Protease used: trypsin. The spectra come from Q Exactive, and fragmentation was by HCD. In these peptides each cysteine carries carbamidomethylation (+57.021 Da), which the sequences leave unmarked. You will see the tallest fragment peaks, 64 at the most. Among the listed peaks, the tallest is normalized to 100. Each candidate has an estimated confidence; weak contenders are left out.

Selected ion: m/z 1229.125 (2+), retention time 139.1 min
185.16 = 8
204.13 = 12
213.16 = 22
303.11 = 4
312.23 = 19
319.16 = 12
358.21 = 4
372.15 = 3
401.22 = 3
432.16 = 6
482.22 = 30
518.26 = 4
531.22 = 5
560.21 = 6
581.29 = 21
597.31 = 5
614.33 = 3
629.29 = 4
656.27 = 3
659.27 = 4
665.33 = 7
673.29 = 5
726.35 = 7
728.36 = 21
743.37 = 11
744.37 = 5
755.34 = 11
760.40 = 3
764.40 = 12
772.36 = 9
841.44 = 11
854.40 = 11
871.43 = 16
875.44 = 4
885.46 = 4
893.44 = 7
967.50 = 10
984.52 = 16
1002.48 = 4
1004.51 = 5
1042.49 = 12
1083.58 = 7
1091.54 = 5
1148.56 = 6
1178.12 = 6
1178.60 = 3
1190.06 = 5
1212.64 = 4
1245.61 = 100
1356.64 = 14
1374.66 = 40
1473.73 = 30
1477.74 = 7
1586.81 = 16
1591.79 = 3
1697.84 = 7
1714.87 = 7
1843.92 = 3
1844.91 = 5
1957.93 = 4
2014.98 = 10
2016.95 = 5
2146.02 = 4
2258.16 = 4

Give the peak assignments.
- y2, 204.13
- y3, 319.16
- y4, 482.22
- y5, 581.29
- y6, 728.36
- y7, 841.44
- y8, 1004.51
- y9, 1091.54
- y10, 1148.56
- y11, 1245.61
- y12, 1374.66
- y13, 1473.73
- y14, 1586.81
- y15, 1714.87
- y16, 1843.92
- y18, 2014.98
- y19, 2146.02
- b2, 213.16
- b3, 312.23
- b6, 614.33
- b7, 743.37
- b8, 871.43
- b9, 984.52
- b10, 1083.58
- y12-H2O, 1356.64
- y15-NH3, 1697.84
- b6-NH3, 597.31
- b7-NH3, 726.35
- b8-NH3, 854.40
- b9-NH3, 967.50
- a2, 185.16
- int. MGN, 303.11
- int. NEQ, 372.15
- int. MGNE, 432.16
- int. PGSYL, 518.26
- int. PGSYLF, 665.33
- y16 13C, 1844.91

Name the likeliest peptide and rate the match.
IVVMGNEQLVEPGSYLFVYDGK
Est. probability: 0.99
Close rivals: n/a

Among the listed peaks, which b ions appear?
b2, b3, b6, b7, b8, b9 and b10.

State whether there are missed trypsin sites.
Missed sites: 0.

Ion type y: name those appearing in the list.
y2, y3, y4, y5, y6, y7, y8, y9, y10, y11, y12, y13, y14, y15, y16, y18 and y19.

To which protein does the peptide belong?
Valine--tRNA ligase (valS, O67411), residues 485 to 506.